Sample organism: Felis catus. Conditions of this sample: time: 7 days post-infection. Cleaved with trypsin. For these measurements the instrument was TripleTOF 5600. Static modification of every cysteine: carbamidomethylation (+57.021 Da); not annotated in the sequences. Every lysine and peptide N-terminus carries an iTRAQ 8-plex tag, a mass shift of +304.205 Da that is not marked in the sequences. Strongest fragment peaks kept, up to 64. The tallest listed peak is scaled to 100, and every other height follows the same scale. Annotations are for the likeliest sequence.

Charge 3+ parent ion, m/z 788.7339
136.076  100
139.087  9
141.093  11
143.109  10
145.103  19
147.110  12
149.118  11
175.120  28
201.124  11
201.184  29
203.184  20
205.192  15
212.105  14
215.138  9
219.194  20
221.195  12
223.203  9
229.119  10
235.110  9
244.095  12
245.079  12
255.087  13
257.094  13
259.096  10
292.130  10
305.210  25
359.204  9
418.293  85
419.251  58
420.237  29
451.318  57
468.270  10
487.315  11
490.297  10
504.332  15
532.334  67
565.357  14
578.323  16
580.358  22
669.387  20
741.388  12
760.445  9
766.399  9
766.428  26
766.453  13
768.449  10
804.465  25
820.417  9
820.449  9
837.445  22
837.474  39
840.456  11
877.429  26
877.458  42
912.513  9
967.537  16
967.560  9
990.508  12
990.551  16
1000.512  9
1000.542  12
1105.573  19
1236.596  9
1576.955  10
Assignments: 175.120: y1 | 490.297: y4 | 820.449: y7 | 877.458: y8 | 990.551: y9 | 1105.573: y10 | 1236.596: y11 | 418.293: b1 | 565.357: b2 | 766.428: b4 | 837.474: b5 | 1000.542: b6 | 136.076: Y immonium
Putative IDs:
1) LFSNAYQMDLGGCITTLR: firm
Mods: only the fixed ones; Chemical formula: C96[13C]7H166N27[15N]O31S2; Mass error: -5.1 ppm; Bond coverage: 12 of 17